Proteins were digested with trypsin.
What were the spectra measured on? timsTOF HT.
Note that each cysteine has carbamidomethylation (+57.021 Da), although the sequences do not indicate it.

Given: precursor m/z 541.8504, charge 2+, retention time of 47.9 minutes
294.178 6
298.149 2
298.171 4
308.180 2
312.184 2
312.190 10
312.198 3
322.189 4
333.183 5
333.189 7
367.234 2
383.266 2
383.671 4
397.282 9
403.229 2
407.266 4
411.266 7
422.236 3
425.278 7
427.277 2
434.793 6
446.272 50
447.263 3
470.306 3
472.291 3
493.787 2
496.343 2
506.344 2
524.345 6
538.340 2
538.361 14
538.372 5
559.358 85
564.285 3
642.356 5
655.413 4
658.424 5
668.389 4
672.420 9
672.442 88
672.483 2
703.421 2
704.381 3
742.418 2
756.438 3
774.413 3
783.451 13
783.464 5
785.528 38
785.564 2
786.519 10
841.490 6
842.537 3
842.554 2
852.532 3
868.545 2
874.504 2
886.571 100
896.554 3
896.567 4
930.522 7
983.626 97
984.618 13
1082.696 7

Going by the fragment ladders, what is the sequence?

Precursor: m/z 541.8504; charge: 2+; neutral mass: 1081.686 Da.

y ladder, starting at 19.018 for water plus a proton, read from the C-terminus:
y? 333.189: +314.171 = a gap (could be K + W, in either order)
y? 446.272: +113.083 = L/I
y? 559.358: +113.086 = L/I
y? 672.442: +113.084 = L/I
y? 785.528: +113.086 = L/I
y? 886.571: +101.043 = T
y? 983.626: +97.055 = P
Step from the final y ion to the whole peptide (MH+): 99.07 = V

b series (read from the N-terminus; start 1.007, a proton):
b? 411.266: +410.259 = unidentified residues
b? 524.345: +113.079 = L/I

That gives VPTLLLL<gap 314.171>; these steps do not settle the rest. L is written for L/I.

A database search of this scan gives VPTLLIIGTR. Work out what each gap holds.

314.171: GTR, 314.170 by calculation
Total: 1081.686 Da calculated, 1081.686 Da from the precursor.

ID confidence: 0.99
Labelled peaks: 333.19 -> y3, 446.27 -> y4, 559.36 -> y5, 672.44 -> y6, 785.53 -> y7, 886.57 -> y8, 983.63 -> y9, 411.27 -> b4, 524.35 -> b5, 655.41 -> y6-NH3, 383.27 -> a4, 1082.70 -> precursor, 312.19 -> PTL internal, 397.28 -> LIIG internal, 425.28 -> PTLL internal, 538.36 -> PTLLI internal